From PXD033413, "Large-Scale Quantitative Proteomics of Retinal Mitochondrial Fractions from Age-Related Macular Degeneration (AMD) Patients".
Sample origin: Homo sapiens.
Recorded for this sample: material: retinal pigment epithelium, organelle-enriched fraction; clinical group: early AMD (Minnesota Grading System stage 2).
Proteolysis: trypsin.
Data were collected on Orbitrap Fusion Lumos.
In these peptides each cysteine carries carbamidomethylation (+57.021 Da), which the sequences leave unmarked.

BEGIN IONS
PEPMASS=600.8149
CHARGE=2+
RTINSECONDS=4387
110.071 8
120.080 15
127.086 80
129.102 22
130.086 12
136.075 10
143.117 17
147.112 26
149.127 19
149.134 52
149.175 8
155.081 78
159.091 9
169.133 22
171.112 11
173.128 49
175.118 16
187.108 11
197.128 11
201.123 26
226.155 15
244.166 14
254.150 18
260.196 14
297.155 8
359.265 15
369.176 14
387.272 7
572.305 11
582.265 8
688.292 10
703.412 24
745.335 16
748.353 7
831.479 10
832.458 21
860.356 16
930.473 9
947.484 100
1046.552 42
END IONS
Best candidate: GPVDETGWVIK
Match confidence: high, 99%
PTMs: none | Elemental formula: C55H85N13O17 | Monoisotopic mass: 1199.6186 Da | Error: -2.8 ppm | Matched intensity: 60% | Bond coverage: 8 of 10 | Organism: Homo sapiens | Precursor neutral mass: 1199.615 Da | Order not fixed by the main ion series: T6-W8
Annotated peaks: 127.086: a2; 129.102: y1-H2O; 130.086: y1-NH3; 147.112: y1; 155.081: b2; 159.091: immonium W; 169.133: internal-PV-CO; 197.128: internal-PV; 226.155: a3; 254.150: b3; 260.196: y2; 359.265: y3; 369.176: b4; 572.305: y10 2+; 703.412: y6; 832.458: y7; 947.484: y8; 1046.552: y9